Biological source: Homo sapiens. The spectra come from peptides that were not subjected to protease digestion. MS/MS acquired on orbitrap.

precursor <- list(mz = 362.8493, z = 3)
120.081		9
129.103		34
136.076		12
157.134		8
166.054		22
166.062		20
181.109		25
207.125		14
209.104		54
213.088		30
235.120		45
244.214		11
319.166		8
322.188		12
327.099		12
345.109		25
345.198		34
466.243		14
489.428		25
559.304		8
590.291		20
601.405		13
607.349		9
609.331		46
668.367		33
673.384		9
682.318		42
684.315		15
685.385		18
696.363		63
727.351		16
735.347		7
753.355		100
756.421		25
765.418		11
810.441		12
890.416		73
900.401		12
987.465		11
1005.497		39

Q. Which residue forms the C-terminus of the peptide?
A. Tyrosine, written Y.

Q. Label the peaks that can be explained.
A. y3 (466.24), y5 (682.32), y6 (753.36), y7 (890.42), y8 (987.47), y6-H2O (735.35), imm Y (136.08)

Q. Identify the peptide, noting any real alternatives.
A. VPHASEQRY
ID confidence: confident